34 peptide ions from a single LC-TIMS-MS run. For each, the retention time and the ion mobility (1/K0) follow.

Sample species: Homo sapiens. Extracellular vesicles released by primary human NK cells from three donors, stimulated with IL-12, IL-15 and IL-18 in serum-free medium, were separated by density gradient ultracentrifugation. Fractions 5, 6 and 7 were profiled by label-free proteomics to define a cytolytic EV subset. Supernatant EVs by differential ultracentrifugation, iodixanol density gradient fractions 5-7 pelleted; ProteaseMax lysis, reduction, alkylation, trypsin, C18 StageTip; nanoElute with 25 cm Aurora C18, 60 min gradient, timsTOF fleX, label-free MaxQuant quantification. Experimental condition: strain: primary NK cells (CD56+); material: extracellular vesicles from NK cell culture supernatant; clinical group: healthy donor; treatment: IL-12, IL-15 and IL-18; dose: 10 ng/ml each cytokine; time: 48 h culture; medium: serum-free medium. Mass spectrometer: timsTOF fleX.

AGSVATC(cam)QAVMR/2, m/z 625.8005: 11.7 min, 1/K0 0.910
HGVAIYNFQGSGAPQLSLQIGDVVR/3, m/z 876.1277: 43.9 min, 1/K0 0.999
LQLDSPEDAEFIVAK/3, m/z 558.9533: 36.5 min, 1/K0 0.857
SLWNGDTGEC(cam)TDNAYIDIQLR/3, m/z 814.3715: 42.4 min, 1/K0 0.978
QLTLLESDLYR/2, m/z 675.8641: 35.0 min, 1/K0 0.995
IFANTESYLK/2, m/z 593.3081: 23.3 min, 1/K0 0.927
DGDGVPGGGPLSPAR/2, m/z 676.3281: 19.9 min, 1/K0 0.941
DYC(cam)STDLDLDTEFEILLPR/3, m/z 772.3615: 59.2 min, 1/K0 0.990
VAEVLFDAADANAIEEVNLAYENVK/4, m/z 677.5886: 54.5 min, 1/K0 0.937
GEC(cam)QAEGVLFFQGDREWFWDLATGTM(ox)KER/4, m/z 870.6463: 52.7 min, 1/K0 1.056
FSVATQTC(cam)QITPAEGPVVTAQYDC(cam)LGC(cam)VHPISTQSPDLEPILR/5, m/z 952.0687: 48.1 min, 1/K0 1.092
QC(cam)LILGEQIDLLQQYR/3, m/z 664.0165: 47.8 min, 1/K0 0.956
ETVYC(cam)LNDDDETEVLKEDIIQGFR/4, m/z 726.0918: 47.0 min, 1/K0 0.930
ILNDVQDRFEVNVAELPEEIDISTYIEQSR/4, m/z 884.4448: 55.8 min, 1/K0 0.955
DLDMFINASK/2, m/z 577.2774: 33.4 min, 1/K0 0.892
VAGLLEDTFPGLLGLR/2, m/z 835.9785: 56.4 min, 1/K0 1.101
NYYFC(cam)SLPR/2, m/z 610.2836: 26.1 min, 1/K0 0.908
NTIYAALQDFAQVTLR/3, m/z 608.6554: 56.1 min, 1/K0 0.880
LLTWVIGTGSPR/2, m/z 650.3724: 35.9 min, 1/K0 0.965
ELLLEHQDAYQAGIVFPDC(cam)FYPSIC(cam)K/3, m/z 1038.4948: 49.9 min, 1/K0 1.060
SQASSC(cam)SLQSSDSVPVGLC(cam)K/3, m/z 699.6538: 22.8 min, 1/K0 0.964
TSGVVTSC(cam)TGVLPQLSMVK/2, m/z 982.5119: 37.3 min, 1/K0 1.160
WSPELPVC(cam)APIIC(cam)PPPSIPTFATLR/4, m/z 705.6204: 58.2 min, 1/K0 0.953
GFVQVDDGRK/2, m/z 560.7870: 10.0 min, 1/K0 0.900
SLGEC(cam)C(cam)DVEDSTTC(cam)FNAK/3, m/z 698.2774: 21.8 min, 1/K0 0.941
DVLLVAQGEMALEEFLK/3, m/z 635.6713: 63.3 min, 1/K0 0.920
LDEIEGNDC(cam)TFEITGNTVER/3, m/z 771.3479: 31.1 min, 1/K0 0.994
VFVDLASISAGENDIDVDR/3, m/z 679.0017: 42.9 min, 1/K0 0.946
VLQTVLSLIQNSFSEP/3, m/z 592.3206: 62.4 min, 1/K0 0.892
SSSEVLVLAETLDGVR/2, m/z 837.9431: 47.6 min, 1/K0 1.128
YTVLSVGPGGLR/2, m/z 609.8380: 28.3 min, 1/K0 0.915
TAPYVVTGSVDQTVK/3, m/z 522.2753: 22.3 min, 1/K0 0.863
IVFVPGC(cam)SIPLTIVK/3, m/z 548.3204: 48.0 min, 1/K0 0.895
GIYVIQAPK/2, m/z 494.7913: 22.1 min, 1/K0 0.870